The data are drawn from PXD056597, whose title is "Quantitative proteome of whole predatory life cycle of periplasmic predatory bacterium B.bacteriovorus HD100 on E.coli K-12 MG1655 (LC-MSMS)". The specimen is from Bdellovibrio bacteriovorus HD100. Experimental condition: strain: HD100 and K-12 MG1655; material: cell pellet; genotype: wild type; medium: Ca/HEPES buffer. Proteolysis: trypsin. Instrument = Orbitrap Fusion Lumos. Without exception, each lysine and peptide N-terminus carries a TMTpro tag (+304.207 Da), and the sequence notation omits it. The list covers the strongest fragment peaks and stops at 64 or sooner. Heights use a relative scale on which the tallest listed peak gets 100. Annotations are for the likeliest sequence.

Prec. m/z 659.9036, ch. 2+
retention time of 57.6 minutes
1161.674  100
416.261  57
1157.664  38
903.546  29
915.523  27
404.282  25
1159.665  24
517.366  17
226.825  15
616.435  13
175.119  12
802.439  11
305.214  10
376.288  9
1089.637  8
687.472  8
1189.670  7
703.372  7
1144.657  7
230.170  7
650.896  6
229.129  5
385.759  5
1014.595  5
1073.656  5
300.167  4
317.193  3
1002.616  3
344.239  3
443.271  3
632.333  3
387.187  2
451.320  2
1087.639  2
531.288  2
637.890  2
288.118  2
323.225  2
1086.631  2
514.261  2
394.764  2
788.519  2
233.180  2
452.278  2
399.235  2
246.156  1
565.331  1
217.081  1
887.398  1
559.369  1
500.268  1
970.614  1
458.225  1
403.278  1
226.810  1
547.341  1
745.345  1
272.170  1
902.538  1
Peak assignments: 175.119 -> y1 +R, 246.156 -> y2 +A, 317.193 -> y3 +A, 416.261 -> y4 +V, 531.288 -> y5 +D, 632.333 -> y6 +T, 703.372 -> y7 +A, 802.439 -> y8 +V, 915.523 -> y9 +I, 404.282 -> b1 +V, 517.366 -> b2 +I, 616.435 -> b3 +V, 687.472 -> b4 +A, 788.519 -> b5 +T, 903.546 -> b6 +D, 1002.616 -> b7 +V, 1073.656 -> b8 +A, 229.129 -> y2-NH3, 300.167 -> y3-NH3, 399.235 -> y4-NH3, 514.261 -> y5-NH3, 376.288 -> a1, 650.896 -> p-H2O^2, 217.081 -> internal TD, 288.118 -> internal ATD, 387.187 -> internal VATD, 305.214 -> intact tag
Interpretation: VIVATDVAAR
ID confidence: 0.50
Also possible: VLVATDVAAR (confidence 0.50)
The I/L forms fit the peaks equally well.
Precursor neutral mass: 1317.793 Da